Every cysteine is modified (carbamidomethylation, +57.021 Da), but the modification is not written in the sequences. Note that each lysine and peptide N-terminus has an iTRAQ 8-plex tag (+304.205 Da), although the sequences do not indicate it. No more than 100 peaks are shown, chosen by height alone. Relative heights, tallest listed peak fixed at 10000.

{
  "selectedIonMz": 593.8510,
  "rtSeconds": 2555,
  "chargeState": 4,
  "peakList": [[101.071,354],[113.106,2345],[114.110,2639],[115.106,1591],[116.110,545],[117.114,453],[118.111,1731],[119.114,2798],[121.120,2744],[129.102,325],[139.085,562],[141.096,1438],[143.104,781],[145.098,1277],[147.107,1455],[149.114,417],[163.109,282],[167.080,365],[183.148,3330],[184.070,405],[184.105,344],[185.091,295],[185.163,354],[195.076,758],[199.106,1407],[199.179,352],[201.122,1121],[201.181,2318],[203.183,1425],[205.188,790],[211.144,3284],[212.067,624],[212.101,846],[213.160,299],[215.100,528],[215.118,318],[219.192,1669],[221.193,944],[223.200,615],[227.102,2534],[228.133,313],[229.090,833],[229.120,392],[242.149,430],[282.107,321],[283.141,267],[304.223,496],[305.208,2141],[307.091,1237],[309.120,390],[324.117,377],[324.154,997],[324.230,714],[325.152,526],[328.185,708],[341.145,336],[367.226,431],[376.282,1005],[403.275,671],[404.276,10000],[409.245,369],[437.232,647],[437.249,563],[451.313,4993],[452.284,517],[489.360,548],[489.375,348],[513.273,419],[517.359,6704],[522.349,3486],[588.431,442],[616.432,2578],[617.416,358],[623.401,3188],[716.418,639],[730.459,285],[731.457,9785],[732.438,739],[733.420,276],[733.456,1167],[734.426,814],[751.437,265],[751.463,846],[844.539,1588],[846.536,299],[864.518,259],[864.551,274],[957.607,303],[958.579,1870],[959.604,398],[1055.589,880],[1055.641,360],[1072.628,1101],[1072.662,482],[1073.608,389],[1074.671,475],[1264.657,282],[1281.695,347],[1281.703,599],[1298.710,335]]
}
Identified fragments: b1 at 404.28; b4 at 731.46; b2 at 517.36; y1 at 451.31; y2 at 522.35; internal-PL-CO at 183.15; internal-PL at 211.14; y3 at 623.40; tag reporter at 119.11; tag reporter at 121.12; tag reporter at 114.11; b3 at 616.43; internal-PE at 227.10; tag reporter at 113.11; whole tag at 305.21; b6 at 958.58; tag reporter at 118.11; tag reporter at 115.11; b5 at 844.54; internal-PE-CO at 199.11; y4-H2O at 733.46; b7 at 1072.63; a1 at 376.28; internal-PEP at 324.15; b7-NH3 at 1055.59; internal-NP at 212.10; y4 at 751.46; internal-NN at 229.09; y4-NH3 at 734.43; internal-LVD at 328.19; b9-NH3 at 1281.70; tag reporter at 116.11; internal-VD at 215.10; internal-PLIQ at 452.28; y7 at 1074.67; tag reporter at 117.11; a3 at 588.43; y4-H2O^2 at 367.23; internal-IQ at 242.15; y6-H2O at 959.60; Q immonium at 101.07; internal-LV-CO at 185.16; a2 at 489.38; internal-NP-CO at 184.11; internal-NPE at 341.15; b9 at 1298.71; internal-IN at 228.13; internal-LV at 213.16; y5-H2O at 846.54; y5 at 864.55
Sequences that fit:
1) VLVDINNPEPLIQTAK (confidence 99%)
Explained intensity: 74%; Bond coverage: 13 of 15; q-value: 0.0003; From protein: T-complex protein 1 subunit epsilon (Cct5, P80316); Species: Mus musculus

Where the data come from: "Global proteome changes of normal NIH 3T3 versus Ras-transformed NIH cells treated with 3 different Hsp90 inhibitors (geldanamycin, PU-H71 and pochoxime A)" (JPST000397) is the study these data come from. Taxon: Mus musculus. Conditions of this sample: material: cultured fibroblast cells; time: 24 h treatment; medium: DMEM with 10% fetal bovine serum; mixed in run: normal NIH-3T3 and Ras-transformed NIH-3T3 cells treated with vehicle (DMSO), geldanamycin, PU-H71 or pochoxime A. Proteins were subjected to digestion with trypsin. Data were collected on TripleTOF 5600.